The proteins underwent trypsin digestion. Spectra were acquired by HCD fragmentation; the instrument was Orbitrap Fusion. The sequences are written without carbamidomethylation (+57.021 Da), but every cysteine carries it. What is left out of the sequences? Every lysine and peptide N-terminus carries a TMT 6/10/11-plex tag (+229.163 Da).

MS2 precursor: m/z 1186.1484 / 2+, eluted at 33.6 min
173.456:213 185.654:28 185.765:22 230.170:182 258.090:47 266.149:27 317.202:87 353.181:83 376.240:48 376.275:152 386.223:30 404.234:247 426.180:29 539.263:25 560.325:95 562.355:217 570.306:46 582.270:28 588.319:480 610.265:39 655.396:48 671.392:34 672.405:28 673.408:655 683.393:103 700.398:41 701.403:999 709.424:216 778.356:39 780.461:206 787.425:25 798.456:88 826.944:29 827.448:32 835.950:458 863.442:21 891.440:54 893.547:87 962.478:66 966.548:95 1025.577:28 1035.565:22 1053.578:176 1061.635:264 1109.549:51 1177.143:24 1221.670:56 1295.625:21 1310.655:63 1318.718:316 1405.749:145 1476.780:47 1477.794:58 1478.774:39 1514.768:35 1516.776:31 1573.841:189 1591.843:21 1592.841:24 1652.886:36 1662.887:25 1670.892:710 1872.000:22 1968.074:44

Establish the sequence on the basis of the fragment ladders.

Precursor m/z 1186.1484, charge 2+, neutral mass 2370.282 Da.

Starting from water plus a proton (19.018), the y series reads from the C-terminus:
y1 376.275: +357.257 = K(+229.16)
y2 562.355: +186.080 = W
y3 709.424: +147.069 = F
y4 780.461: +71.037 = A
y5 893.547: +113.086 = L/I
y7 1061.635: +168.088 = a mass that would fit A + P
y8 1221.670: +160.035 = C(+57.02)
y9 1318.718: +97.048 = P
y10 1405.749: +87.031 = S
y11 1476.780: +71.031 = A
y12 1573.841: +97.061 = P
y13 1670.892: +97.051 = P
y ion 1968.074: +297.182 = an unassigned stretch
From the end of the y ladder to the whole peptide (MH+): 403.22 = maybe S + S, after taking off the terminal +229.16

The b series is read from the N-terminus and starts from a proton (1.007):
b1 317.202: +316.195 = S with the terminal +229.16
b2 404.234: +87.032 = S
b4 588.319: +184.085 = a mass that would fit P + S
b5 701.403: +113.084 = L/I
b6 798.456: +97.053 = P
b8 966.548: +168.092 = a mass that would fit A + P
b9 1053.578: +87.030 = S
b11 1310.655: +257.077 = a mass that would fit C(+57.02) + P
b ion 1591.843: +281.188 = an unassigned stretch
b ion 1662.887: +71.044 = A
Gap from the last b ion to MH+ - H2O: 690.39 = an unassigned stretch

What the steps support is SS[184.085]LPPASPC[168.088]LAFWK; they leave the rest open. L stands for leucine or isoleucine, which have the same mass.

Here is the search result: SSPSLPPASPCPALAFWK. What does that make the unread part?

- PS: calculated 184.085, observed 184.085
- PA: calculated 168.090, observed 168.088
Calculated mass 2370.281 Da; observed 2370.282 Da.

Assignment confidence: confident, 99%
Peak annotations:
701.403 b5
1670.892 y13
673.408 a5
588.319 b4
835.950 y13++
1318.718 y9
1061.635 y7
404.234 b2
562.355 y2
709.424 y3
780.461 y4
1573.841 y12
230.170 intact tag
1053.578 b9
376.275 y1
1405.749 y10
683.393 b5-H2O
560.325 a4
966.548 b8
798.456 b6
317.202 b1
893.547 y5
353.181 internal PPAS
1310.655 b11
1477.794 y11 isotope
1221.670 y8
376.240 a2
1476.780 y11
258.090 internal PC
570.306 b4-H2O
1968.074 y16
610.265 internal PPASPC
1652.886 y13-H2O
827.448 y13-H2O++ isotope
386.223 b2-H2O
826.944 y13-H2O++
426.180 internal PCPA
1025.577 a9
266.149 internal PPA
1662.887 b15
787.425 y12++
539.263 internal PCPAL
1177.143 parent-H2O++
1592.841 b14 isotope
1035.565 b9-H2O
1591.843 b14